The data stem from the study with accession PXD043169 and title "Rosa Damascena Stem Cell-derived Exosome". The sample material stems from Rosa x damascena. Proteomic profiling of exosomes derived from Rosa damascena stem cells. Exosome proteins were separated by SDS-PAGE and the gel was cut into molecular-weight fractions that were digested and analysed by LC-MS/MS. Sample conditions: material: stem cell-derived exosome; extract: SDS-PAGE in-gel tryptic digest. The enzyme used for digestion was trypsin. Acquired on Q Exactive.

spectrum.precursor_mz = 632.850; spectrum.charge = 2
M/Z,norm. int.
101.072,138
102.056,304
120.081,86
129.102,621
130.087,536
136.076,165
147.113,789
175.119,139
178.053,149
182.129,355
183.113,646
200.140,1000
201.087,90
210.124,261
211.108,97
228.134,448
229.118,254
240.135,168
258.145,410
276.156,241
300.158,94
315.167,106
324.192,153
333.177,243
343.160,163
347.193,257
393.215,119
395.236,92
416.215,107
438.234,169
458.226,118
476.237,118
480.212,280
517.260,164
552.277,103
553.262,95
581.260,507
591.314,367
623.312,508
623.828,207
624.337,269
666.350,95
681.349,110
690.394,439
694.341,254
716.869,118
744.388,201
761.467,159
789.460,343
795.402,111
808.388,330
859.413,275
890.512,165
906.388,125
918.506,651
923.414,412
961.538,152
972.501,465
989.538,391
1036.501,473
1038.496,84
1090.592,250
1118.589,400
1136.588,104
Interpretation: RLSIGYVEAEK
P(correct): 99%
Other contenders: n/a
Elemental formula: C56H93N15O18
Monoisotopic mass: 1263.6823 Da
Measured neutral mass: 1263.685 Da
Stretches of unproven order: R1-Y6
Peak assignments: 102.06 (Imm-E), 129.10 (y1-H2O), 130.09 (y1-NH3), 136.08 (Imm-Y), 147.11 (y1), 258.15 (y2-H2O), 276.16 (y2), 300.16 (VEA internal), 347.19 (y3), 395.24 (b7++), 458.23 (y4-H2O), 476.24 (y4), 624.34 (p-NH3++), 690.39 (b6), 761.47 (a7), 789.46 (b7), 890.51 (a8), 918.51 (b8), 989.54 (b9), 1090.59 (a10), 1118.59 (b10)